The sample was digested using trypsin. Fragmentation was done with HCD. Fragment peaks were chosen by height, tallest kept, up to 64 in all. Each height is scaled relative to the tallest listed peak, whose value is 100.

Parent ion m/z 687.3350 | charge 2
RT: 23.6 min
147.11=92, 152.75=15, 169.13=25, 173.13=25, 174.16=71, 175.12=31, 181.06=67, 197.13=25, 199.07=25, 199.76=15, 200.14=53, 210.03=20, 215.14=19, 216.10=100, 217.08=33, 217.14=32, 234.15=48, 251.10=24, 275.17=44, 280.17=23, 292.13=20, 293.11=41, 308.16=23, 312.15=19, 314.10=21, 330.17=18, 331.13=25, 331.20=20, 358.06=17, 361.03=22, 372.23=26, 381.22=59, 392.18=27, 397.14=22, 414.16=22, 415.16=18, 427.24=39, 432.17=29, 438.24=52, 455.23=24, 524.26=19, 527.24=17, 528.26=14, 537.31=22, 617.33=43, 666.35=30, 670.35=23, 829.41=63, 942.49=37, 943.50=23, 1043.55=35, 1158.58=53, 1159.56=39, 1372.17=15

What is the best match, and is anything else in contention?
SQDTIYEVYQK [almost certain, 99%]

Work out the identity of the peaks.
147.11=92 y1, 152.75=15 unassigned, 169.13=25 unassigned, 173.13=25 unassigned, 174.16=71 unassigned, 175.12=31 unassigned, 181.06=67 unassigned, 197.13=25 unassigned, 199.07=25 b2-17, 199.76=15 unassigned, 200.14=53 unassigned, 210.03=20 unassigned, 215.14=19 unassigned, 216.10=100 b2, 217.08=33 unassigned, 217.14=32 unassigned, 234.15=48 unassigned, 251.10=24 unassigned, 275.17=44 y2, 280.17=23 unassigned, 292.13=20 unassigned, 293.11=41 unassigned, 308.16=23 unassigned, 312.15=19 unassigned, 314.10=21 b3-17, 330.17=18 unassigned, 331.13=25 b3, 331.20=20 unassigned, 358.06=17 unassigned, 361.03=22 unassigned, 372.23=26 unassigned, 381.22=59 unassigned, 392.18=27 internal-YEV, 397.14=22 unassigned, 414.16=22 b4-18, 415.16=18 unassigned, 427.24=39 unassigned, 432.17=29 b4, 438.24=52 y3, 455.23=24 unassigned, 524.26=19 unassigned, 527.24=17 b5-18, 528.26=14 unassigned, 537.31=22 y4, 617.33=43 unassigned, 666.35=30 y5, 670.35=23 unassigned, 829.41=63 y6, 942.49=37 y7, 943.50=23 unassigned, 1043.55=35 y8, 1158.58=53 y9, 1159.56=39 unassigned, 1372.17=15 unassigned